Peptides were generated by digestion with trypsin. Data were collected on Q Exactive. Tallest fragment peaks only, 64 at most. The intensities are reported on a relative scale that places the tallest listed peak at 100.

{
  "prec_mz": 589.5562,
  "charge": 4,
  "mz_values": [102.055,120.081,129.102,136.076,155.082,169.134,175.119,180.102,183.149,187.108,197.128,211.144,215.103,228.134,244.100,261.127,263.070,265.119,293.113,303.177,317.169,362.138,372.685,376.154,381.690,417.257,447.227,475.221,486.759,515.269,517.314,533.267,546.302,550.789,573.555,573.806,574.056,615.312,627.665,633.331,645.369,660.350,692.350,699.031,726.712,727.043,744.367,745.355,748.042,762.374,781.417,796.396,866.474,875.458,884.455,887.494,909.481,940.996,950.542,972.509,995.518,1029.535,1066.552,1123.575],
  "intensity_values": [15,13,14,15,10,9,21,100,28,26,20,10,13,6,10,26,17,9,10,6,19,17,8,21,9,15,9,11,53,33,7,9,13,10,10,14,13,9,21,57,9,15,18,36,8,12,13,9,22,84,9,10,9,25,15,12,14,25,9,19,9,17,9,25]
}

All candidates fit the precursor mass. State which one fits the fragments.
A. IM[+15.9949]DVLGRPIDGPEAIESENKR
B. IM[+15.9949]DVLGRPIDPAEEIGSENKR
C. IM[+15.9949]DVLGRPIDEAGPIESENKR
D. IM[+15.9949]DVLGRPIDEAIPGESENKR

Answer: C

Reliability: very high, 99%
Ions assigned: 102.06 = E immonium | 155.08 = int GP | 175.12 = y1 | 183.15 = int PI-CO | 187.11 = int DV-CO | 197.13 = b2-CH4SO | 211.14 = int PI | 215.10 = int DV | 261.13 = b2 | 263.07 = int M[+15.9949]D | 317.17 = y5 2+ | 362.14 = int M[+15.9949]DV | 372.69 = y6-H2O 2+ | 376.15 = b3 | 381.69 = y6 2+ | 417.26 = y3 | 447.23 = a4 | 475.22 = b4 | 486.76 = y8 2+ | 515.27 = y9 2+ | 546.30 = y4 | 550.79 = y10 2+ | 573.56 = prec-CH4SO 4+ | 573.81 = prec-CH4SO 4+ isotope | 574.06 = prec-CH4SO 4+ 2nd isotope | 615.31 = y11 2+ | 627.67 = y17 3+ | 633.33 = y5 | 692.35 = b13 2+ | 699.03 = y19 3+ | 744.37 = y6-H2O | 748.04 = y20 3+ | 762.37 = y6 | 875.46 = y7 | 884.46 = y16 2+ | 941.00 = y17 2+ | 972.51 = y8 | 1029.54 = y9